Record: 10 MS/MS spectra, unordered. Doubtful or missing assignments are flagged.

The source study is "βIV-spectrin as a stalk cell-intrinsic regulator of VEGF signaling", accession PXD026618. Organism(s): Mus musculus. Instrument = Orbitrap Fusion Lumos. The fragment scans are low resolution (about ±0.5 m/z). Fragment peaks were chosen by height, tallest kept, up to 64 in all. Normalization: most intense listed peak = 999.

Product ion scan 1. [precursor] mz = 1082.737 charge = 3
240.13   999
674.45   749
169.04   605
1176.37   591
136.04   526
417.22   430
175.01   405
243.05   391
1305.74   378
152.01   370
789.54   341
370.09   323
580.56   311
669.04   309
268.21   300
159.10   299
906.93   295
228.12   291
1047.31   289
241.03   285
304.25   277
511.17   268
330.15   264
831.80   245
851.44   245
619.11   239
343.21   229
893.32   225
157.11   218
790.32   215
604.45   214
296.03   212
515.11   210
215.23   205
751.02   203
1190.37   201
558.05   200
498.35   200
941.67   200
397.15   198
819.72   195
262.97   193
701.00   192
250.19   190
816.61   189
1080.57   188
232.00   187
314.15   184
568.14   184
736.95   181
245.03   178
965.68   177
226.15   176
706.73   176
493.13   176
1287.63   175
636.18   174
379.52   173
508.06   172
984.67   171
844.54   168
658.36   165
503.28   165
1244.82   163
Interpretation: VS[Phospho]ALEEDM[Oxidation]DDVESS[Phospho]EEEEEEDEKLER
Probability correct: 0.55
Competing matches: VS[Phospho]ALEEDM[Oxidation]DDVES[Phospho]SEEEEEEDEKLER, 0.30; VSALEEDM[Oxidation]DDVES[Phospho]S[Phospho]EEEEEEDEKLER, 0.15
The doubt is over which residue is modified.
Protein: Pre-mRNA-splicing factor 38A (Prpf38a, Q4FK66)
Protein positions: 181-206
Species: Mus musculus
Interpreted peaks under the best match:
157.11	y1-H2O
169.04	b2-H3PO4
175.01	y1
240.13	b3-H3PO4
304.25	y2
417.22	y3
674.45	y5
789.54	y6
906.93	b15++
1047.31	y8
1176.37	y9
1305.74	y10

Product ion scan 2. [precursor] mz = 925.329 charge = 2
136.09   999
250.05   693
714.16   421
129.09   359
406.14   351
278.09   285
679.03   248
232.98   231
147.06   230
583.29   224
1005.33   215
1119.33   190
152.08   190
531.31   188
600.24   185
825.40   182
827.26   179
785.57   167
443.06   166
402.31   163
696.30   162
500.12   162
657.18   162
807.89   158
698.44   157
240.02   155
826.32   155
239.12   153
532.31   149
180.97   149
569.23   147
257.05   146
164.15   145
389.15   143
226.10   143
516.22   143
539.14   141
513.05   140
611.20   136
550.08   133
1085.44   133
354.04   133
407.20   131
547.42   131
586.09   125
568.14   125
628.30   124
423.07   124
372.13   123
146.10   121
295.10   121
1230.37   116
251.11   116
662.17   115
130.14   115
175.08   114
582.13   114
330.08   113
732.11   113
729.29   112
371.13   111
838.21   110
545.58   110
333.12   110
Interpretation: not identified

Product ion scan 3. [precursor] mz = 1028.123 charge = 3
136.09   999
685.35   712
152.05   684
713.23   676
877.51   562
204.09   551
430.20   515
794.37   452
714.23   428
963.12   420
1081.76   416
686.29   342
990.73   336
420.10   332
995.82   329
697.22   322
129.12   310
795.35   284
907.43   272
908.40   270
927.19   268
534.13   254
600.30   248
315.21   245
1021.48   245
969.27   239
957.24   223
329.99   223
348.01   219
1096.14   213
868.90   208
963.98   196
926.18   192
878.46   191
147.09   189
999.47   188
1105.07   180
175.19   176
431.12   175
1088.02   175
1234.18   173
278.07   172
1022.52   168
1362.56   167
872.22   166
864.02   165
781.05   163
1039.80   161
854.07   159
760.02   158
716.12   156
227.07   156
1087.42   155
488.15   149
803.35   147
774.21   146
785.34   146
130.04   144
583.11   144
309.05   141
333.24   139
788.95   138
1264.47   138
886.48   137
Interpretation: no confident match

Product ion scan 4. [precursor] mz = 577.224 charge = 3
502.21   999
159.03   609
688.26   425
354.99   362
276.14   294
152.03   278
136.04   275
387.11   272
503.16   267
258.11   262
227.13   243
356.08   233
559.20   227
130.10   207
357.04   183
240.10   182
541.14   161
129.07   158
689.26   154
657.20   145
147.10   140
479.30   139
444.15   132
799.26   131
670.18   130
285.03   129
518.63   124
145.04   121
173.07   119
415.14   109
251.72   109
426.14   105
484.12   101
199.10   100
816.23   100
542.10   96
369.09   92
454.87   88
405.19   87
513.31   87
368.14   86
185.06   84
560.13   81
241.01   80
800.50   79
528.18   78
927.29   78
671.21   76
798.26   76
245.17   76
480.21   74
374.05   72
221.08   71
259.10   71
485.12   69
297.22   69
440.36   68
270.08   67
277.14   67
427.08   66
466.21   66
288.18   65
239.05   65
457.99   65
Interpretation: TAS[Phospho]DSDEQQWPEEK
Probability correct: 0.85
Competing matches: T[Phospho]ASDSDEQQWPEEK, 0.10
The doubt is over which residue is modified.
Formula: C68H101N18O33P
Calculated monoisotopic mass: 1728.6516 Da
Protein: Sister chromatid cohesion protein PDS5 homolog B (Pds5b, Q4VA53)
Protein positions: 1253-1266
Species: Mus musculus
Interpreted peaks under the best match:
129.07	y1-H2O
130.10	y1-NH3
145.04	a2
147.10	y1
159.03	imm(W)
173.07	b2
251.72	y4++
258.11	y2-H2O
276.14	y2
405.19	y3
444.15	b5-H3PO4
502.21	y4
503.16	y4 13C
559.20	b6-H3PO4
560.13	b6-H3PO4 13C
657.20	b6
688.26	y5
689.26	y5 13C
798.26	y6-H2O
816.23	b8-H3PO4 or y6

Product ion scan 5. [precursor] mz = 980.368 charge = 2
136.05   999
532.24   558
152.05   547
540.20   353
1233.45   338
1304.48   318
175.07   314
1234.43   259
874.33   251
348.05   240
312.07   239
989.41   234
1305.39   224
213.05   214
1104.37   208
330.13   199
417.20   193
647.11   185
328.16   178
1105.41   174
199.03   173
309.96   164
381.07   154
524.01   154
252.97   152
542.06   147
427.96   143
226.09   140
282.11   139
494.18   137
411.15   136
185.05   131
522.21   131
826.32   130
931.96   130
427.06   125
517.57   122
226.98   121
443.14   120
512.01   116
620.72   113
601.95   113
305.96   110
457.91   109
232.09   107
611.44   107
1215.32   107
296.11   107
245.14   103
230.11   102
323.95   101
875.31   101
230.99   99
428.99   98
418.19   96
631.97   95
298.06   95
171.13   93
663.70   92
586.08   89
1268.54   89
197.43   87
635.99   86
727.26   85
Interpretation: ETES[Phospho]EAEDDNLDDLER
Probability correct: 0.85
Competing matches: ET[Phospho]ESEAEDDNLDDLER, 0.15
The doubt is over which residue is modified.
Formula: C73H115N20O41P
Calculated monoisotopic mass: 1958.7266 Da
Protein: Serine/arginine repetitive matrix protein 1 (Srrm1, Q52KI8)
Protein positions: 912-927
Species: Mus musculus
Interpreted peaks under the best match:
175.07	y1
213.05	b2-H2O
230.99	b2
417.20	y3
532.24	y4
647.11	y5
727.26	b6
874.33	y7
875.31	y7 13C
989.41	y8
1104.37	y9
1105.41	y9 13C
1215.32	b11-H3PO4
1233.45	y10
1234.43	y10 13C
1304.48	y11
1305.39	y11 13C

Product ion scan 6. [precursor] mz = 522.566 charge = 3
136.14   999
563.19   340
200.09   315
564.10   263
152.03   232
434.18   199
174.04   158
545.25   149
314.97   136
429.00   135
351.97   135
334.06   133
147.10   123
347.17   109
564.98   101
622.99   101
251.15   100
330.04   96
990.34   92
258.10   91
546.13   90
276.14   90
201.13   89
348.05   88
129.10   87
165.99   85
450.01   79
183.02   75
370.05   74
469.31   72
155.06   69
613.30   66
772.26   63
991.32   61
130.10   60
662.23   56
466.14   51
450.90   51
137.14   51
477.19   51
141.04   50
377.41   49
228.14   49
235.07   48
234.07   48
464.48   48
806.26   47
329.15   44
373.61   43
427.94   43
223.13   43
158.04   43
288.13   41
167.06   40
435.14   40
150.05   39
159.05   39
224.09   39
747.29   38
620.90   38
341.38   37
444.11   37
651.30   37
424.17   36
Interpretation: NIIHGS[Phospho]DSVESAEK
Probability correct: 0.60
Competing matches: NIIHGSDS[Phospho]VESAEK, 0.40
The doubt is over which residue is modified.
Protein: Nucleoside diphosphate kinase B (Nme2, Q01768)
Protein positions: 115-128
Species: Mus musculus
Interpreted peaks under the best match:
129.10	y1-H2O
147.10	y1
174.04	y3++
200.09	a2
228.14	b2
258.10	y2-H2O
276.14	y2
329.15	y3-H2O
347.17	y3
351.97	b6++
434.18	y4
435.14	y4 13C
563.19	y5
613.30	y11++
620.90	y12-H3PO4++
662.23	y6
806.26	b8-H3PO4
990.34	y10-H3PO4
991.32	y10-H3PO4 13C

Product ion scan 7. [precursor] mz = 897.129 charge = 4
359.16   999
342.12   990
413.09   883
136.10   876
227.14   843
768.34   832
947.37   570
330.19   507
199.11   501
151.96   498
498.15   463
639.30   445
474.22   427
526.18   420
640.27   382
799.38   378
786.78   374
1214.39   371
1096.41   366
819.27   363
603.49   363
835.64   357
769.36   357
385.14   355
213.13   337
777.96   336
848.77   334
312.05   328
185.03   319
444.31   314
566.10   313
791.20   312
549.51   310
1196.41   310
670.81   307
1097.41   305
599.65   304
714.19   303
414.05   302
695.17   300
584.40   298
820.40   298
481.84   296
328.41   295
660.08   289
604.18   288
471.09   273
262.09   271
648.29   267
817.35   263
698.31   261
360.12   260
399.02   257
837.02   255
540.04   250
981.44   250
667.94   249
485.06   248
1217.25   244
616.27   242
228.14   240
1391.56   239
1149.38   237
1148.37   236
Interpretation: no confident match

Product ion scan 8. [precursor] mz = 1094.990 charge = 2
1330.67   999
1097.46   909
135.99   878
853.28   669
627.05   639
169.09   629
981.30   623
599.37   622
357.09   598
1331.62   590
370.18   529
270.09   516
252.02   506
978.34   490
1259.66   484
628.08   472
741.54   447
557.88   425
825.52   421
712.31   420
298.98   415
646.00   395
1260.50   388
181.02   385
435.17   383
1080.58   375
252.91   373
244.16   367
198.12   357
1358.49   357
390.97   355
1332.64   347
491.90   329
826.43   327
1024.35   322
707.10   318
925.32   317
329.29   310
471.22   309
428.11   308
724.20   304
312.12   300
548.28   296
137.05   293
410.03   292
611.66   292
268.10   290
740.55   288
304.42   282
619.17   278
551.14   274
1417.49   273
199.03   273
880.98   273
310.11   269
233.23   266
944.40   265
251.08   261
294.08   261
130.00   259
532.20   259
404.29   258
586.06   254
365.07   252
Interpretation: RAEAQALLQDYVS[Phospho]TQSAEE
Probability correct: 0.50
Competing matches: RAEAQALLQDYVST[Phospho]QSAEE, 0.30; RAEAQALLQDYVSTQS[Phospho]AEE, 0.15
The doubt is over which residue is modified.
Protein: Alanyl-tRNA editing protein Aarsd1 (Aarsd1, Q3THG9)
Protein positions: 394-412
Species: Mus musculus
Interpreted peaks under the best match:
130.00	y1-H2O
135.99	imm(Y)
357.09	b3
410.03	b4-H2O
428.11	b4
435.17	y4
627.05	b6
740.55	b7
853.28	b8
981.30	b9
1259.66	b11
1260.50	b11 13C
1358.49	b12

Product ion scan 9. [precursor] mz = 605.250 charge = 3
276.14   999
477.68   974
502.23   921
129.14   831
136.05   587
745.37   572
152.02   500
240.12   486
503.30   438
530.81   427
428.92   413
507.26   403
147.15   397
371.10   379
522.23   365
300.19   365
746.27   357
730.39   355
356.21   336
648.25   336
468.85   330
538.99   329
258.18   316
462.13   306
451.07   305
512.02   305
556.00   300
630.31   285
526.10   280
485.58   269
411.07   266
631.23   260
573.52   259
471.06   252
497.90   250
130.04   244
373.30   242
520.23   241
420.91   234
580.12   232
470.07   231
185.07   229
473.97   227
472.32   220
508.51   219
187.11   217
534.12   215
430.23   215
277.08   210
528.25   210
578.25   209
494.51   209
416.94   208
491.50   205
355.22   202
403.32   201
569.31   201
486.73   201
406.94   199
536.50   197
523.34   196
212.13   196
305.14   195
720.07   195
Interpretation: EQDS[Phospho]DVSEDVKPEEK
Probability correct: 0.70
Competing matches: EQDSDVS[Phospho]EDVKPEEK, 0.30
The doubt is over which residue is modified.
Protein: SWI/SNF complex subunit SMARCC1 (Smarcc1, P97496)
Protein positions: 818-832
Species: Mus musculus
Interpreted peaks under the best match:
129.14	y1-H2O
147.15	y1
258.18	b2
276.14	y2
355.22	b3-H2O
373.30	b3
485.58	b8++
494.51	b9-H3PO4++
502.23	y4
530.81	y9++
630.31	y5

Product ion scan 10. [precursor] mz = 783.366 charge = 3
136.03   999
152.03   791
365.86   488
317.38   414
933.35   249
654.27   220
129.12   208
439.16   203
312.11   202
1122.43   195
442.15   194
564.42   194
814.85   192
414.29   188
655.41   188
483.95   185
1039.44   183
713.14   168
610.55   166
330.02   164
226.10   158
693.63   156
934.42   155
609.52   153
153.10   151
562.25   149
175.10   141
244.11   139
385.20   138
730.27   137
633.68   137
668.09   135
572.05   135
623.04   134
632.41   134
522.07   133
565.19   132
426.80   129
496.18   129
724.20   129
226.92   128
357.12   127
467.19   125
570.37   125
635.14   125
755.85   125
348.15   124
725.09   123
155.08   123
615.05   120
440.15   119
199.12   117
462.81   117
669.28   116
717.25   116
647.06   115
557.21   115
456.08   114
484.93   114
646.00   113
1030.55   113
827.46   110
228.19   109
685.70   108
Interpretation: GPAGRPPPPPDT[Phospho]PPLS[Phospho]PDGPLR
Probability correct: 0.99
Competing matches: nothing close
Formula: C98H156N28O35P2
Calculated monoisotopic mass: 2347.0763 Da
Protein: Krueppel-like factor 2 (Klf2, Q60843)
Protein positions: 160-181
Species: Mus musculus
Interpreted peaks:
155.08	b2
175.10	y1
226.10	b3
317.38	b7++
365.86	b8++
385.20	y3
414.29	b9++
439.16	b5
442.15	y4
462.81	b10++
557.21	y5
654.27	y6
730.27	b8
827.46	b9
933.35	b19-H3PO4++ or y9-H3PO4
934.42	y8
1039.44	b11